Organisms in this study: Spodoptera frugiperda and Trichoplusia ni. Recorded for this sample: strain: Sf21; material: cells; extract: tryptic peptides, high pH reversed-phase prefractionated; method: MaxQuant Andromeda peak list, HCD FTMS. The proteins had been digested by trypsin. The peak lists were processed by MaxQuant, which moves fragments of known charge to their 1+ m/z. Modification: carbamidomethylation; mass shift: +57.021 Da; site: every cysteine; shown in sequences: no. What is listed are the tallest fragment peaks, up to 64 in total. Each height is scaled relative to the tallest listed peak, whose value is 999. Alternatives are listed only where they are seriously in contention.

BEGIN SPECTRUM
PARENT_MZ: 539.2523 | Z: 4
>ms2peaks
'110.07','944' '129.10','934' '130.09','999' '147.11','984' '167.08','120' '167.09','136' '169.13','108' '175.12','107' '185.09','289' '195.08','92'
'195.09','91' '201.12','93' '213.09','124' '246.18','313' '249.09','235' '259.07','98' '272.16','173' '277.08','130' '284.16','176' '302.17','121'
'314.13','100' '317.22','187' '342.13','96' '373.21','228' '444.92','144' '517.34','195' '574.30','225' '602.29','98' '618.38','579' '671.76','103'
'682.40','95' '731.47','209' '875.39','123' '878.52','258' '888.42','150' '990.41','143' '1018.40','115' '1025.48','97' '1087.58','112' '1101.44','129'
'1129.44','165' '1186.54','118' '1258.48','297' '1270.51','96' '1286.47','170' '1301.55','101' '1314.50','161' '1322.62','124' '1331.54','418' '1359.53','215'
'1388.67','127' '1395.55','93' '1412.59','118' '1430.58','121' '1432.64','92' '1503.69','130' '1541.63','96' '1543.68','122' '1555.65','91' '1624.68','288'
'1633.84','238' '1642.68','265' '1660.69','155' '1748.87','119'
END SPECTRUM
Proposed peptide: M[Oxidation]EEDGEDNRHGHITSLAVK [very strong, 99%]
Modifications: oxidation on M1
Chemical formula: C87H140N28O34S
Monoisotopic mass: 2152.9807 Da
Error: -0.3 ppm
Share of listed intensity explained: 62%
Backbone bonds with an ion: 11 of 18
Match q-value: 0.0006
Neutral mass: 2152.980 Da
Assigned peaks:
ion	m/z
y1+	147.11
y2+	246.18
y3+	317.22
y5+	517.34
y6+	618.38
y7+	731.47
y12+++	444.92
y15+	1633.84
y16+	1748.87
b2+	277.08
b11+	1286.47
y1-H2O+	129.10
y1-NH3+	130.09
b2-CH4SO+	213.09
b2-H2O+	259.07
b3-CH4SO+	342.13
b12-CH4SO+	1359.53
b15-CH4SO+	1660.69
a2+	249.09
a11+	1258.48
HG-CO internal	167.09
HG internal	195.09
SL internal	201.12
SLA internal	272.16
ITS-H2O internal	284.16
ITS internal	302.17
TSLA internal	373.21
Imm-H	110.07